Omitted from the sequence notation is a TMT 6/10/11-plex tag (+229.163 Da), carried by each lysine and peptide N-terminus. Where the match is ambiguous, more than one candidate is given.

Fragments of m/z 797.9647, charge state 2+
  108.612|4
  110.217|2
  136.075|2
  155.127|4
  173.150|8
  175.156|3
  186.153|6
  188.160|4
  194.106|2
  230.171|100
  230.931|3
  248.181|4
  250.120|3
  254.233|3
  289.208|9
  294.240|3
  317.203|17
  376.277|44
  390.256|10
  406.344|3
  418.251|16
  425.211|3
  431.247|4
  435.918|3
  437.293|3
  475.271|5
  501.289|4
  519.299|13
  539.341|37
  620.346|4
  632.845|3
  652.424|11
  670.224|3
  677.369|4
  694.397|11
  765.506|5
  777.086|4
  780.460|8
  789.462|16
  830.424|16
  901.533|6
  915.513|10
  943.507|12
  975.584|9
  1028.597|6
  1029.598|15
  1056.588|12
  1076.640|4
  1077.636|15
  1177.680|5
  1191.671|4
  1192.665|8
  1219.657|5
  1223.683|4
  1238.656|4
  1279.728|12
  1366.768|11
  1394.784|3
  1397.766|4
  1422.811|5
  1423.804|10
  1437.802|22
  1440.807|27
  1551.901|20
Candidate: STTTGH[Oxidation]LIYK 0.90
Modified residues: oxidation on H6; Elemental formula: C66[13C]8H121N15[15N]2O21; Error: +1.0 ppm; Backbone bonds with an ion: 9 of 9; Observed mass: 1593.915 Da; Order not fixed by the main ion series: none
Fragment assignments: imm Y (136.075), cleaved tag (230.171), a1 (289.208), b1 (317.203), y1 (376.277), a2 (390.256), b2 (418.251), b3-H2O (501.289), b3 (519.299), y2 (539.341), b4 (620.346), y3 (652.424), b5 (677.369), y4 (765.506), b6 (830.424), y5-NH3 (901.533), a7 (915.513), b7 (943.507), y6 (975.584), a8 (1028.597), b8 (1056.588), y7 (1076.640), y8 (1177.680), b9 (1219.657)

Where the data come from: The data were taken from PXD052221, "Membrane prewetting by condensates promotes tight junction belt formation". The sample was taken from Canis lupus familiaris. Sample details: strain: MDCK-II. Enzyme used for proteolysis: trypsin. Instrument used: Orbitrap Fusion Lumos.